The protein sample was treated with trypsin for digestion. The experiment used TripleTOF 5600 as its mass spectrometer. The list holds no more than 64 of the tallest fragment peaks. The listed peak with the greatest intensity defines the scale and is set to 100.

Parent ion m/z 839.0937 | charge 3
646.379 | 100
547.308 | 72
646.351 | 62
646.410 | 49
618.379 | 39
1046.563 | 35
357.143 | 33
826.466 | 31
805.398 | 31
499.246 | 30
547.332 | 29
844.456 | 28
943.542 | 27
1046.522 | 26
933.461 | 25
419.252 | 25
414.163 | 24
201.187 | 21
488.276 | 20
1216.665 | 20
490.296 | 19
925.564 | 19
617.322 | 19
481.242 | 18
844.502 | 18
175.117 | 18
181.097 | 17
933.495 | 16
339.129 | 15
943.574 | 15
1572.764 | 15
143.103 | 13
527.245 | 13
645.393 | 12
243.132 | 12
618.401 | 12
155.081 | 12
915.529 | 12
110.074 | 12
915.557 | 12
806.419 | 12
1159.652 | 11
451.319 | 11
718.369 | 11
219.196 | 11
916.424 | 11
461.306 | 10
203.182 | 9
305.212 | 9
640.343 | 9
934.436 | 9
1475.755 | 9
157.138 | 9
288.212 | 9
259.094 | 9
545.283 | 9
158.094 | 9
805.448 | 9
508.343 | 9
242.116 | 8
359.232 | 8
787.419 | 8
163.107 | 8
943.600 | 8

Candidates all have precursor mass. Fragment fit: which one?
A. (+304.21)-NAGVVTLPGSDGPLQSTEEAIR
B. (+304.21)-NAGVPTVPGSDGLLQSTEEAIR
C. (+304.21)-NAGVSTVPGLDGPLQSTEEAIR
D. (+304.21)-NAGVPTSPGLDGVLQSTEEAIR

B
The b and y ion matches total 11 for A, 16 for B, 11 for C and 11 for D.

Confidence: very high
Peaks accounted for: b_4+ = 646.38; b_3+ = 547.31; y_9+ = 1046.56; b_6-H2O+ = 826.47; y_7+ = 805.40; b_7+ = 943.54; y_8+ = 933.46; b_1+ = 419.25; y_4+ = 488.28; y_11+ = 1216.67; b_2+ = 490.30; y_5+ = 617.32; y_1+ = 175.12; y_15+ = 1572.76; internal-PGSDGL = 527.25; internal-PG = 155.08; a_7+ = 915.56; y_10+ = 1159.65; y_6+ = 718.37; y_8-NH3+ = 916.42; cleaved tag = 305.21; y_14+ = 1475.76; y_1-NH3+ = 158.09; y_3+ = 359.23